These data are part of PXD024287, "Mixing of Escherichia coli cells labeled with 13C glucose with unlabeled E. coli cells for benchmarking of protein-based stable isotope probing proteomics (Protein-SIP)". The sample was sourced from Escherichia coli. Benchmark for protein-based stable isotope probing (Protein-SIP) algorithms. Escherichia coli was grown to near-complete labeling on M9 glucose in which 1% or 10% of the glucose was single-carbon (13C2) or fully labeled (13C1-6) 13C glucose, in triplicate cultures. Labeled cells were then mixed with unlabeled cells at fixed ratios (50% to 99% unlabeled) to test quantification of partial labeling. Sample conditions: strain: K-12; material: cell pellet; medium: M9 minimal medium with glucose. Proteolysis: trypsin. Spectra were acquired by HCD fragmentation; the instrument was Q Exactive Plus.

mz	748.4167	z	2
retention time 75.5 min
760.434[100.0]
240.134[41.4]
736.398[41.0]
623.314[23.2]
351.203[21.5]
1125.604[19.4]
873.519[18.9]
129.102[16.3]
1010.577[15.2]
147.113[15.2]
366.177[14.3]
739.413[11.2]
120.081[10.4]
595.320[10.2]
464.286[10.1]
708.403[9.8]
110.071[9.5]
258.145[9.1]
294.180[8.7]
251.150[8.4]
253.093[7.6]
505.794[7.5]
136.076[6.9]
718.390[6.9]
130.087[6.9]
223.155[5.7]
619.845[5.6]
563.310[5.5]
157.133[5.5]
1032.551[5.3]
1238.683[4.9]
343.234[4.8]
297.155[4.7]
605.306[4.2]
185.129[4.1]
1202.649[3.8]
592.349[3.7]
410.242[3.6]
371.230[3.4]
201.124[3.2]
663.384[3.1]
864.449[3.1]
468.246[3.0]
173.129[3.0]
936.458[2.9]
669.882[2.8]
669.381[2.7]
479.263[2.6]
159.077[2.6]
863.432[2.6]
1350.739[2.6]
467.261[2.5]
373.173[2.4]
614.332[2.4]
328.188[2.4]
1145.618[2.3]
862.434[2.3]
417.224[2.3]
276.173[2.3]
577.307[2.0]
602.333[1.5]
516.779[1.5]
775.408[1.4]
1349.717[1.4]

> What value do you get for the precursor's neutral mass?
With 1.00728 as the proton mass, (m/z − 1.00728) × 2 = 1494.819 Da.

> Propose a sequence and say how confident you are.
GTVIDHIPAQIGFK, secure, 99%

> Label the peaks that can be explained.
760.43 is y7 | 240.13 is b3-H2O | 736.40 is b7 | 623.31 is b6 | 351.20 is y3 | 1125.60 is y10 | 873.52 is y8 | 129.10 is y1-H2O | 1010.58 is y9 | 147.11 is y1 | 366.18 is internal IDH | 739.41 is precursor-H2O²⁺ | 120.08 is immonium F | 595.32 is a6 | 464.29 is y4 | 708.40 is a7 | 110.07 is immonium H | 258.15 is b3 | 294.18 is y2 | 251.15 is internal HI | 253.09 is internal DH | 505.79 is y9²⁺ | 718.39 is b7-H2O | 130.09 is y1-NH3 | 223.16 is internal HI-CO | 619.85 is y11²⁺ | 563.31 is y10²⁺ | 1032.55 is b10 | 1238.68 is y11 | 343.23 is a4 | 297.16 is internal PAQ | 605.31 is b6-H2O | 1202.65 is b12 | 592.35 is y5 | 410.24 is internal IPAQ | 371.23 is b4 | 201.12 is internal TV | 663.38 is y6 | 468.25 is b5-H2O | 173.13 is internal TV-CO | 669.88 is y12²⁺ iso1 | 669.38 is y12²⁺ | 479.26 is internal IDHI | 159.08 is b2 | 467.26 is internal PAQIG | 614.33 is internal PAQIGF | 328.19 is internal VID | 1145.62 is b11 | 417.22 is b8²⁺ | 276.17 is y2-H2O | 516.78 is b10²⁺ | 1349.72 is b13

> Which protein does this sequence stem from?
Aspartate carbamoyltransferase regulatory chain (pyrI, P0A7F5), residues 15 to 28.

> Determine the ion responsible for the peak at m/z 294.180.
Peak m/z 294.180 -> y2: the last 2 residues (FK), charge 1+.